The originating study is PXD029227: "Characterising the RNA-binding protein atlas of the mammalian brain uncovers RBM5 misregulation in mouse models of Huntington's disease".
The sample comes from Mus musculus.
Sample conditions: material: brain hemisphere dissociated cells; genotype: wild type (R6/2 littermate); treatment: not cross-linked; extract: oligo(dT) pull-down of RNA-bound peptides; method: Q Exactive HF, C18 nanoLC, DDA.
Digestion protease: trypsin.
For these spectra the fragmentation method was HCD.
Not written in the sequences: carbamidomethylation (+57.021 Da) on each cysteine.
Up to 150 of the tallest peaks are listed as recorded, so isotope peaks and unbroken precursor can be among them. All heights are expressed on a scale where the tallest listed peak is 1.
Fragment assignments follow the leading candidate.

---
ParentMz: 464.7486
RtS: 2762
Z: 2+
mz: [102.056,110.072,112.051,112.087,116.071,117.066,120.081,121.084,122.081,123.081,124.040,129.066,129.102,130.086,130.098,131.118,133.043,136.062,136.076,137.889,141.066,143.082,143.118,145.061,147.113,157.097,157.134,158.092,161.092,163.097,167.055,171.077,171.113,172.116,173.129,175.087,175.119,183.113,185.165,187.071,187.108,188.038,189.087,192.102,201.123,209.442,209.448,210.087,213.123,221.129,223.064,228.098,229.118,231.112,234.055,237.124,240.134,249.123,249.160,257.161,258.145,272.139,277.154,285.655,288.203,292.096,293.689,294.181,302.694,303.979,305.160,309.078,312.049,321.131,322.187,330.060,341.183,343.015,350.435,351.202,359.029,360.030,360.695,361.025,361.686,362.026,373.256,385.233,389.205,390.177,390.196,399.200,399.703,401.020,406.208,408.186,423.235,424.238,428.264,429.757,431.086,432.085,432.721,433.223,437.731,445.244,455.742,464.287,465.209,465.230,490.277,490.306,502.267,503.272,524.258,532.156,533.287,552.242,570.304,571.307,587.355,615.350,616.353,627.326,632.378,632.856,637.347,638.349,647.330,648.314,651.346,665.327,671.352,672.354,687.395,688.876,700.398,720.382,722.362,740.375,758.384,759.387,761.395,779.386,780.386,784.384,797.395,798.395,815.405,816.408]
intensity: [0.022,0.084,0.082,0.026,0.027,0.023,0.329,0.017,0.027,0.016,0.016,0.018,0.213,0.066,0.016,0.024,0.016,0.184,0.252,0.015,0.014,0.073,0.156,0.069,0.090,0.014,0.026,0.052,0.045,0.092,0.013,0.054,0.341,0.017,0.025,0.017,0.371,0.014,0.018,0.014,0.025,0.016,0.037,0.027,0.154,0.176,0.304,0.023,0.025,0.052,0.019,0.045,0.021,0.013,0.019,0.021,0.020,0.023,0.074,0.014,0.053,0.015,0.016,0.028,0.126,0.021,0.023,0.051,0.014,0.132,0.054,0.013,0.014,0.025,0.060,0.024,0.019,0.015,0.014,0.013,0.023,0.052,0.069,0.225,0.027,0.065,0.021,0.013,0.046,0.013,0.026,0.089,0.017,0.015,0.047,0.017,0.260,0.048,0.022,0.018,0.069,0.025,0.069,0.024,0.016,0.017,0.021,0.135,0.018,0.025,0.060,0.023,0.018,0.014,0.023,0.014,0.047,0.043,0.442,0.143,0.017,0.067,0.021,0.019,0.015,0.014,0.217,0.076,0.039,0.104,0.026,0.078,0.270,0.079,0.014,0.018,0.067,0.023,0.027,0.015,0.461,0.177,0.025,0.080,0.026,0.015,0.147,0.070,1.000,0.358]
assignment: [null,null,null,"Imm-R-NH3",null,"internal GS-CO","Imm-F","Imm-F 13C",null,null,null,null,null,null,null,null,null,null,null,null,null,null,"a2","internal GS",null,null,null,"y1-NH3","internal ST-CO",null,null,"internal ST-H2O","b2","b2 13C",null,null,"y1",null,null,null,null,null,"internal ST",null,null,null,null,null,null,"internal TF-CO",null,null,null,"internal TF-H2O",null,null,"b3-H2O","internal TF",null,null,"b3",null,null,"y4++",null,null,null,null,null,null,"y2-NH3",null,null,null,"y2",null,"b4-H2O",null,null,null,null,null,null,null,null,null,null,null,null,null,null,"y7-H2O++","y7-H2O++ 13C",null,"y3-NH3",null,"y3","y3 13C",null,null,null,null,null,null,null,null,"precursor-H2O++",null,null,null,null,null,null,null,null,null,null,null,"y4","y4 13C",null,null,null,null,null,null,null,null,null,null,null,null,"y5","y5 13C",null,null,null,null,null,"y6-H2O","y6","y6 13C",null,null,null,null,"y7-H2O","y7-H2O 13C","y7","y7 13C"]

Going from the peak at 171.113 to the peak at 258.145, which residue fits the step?
The gap amounts to 87.032; the matching residue is serine (S) at residue mass 87.032.

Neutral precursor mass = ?
Evaluating 2 × (m/z − 1.00728) gives 927.483 Da.

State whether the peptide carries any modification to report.
No, none to report.

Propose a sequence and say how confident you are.
LGSTFTFR 99%

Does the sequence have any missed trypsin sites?
No, none.

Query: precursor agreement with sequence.
Theoretical m/z = 464.7480, thus error = +1.3 ppm.

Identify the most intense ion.
m/z 815.405 is labelled y7, which refers to the last 7 residues (GSTFTFR), charge 1+.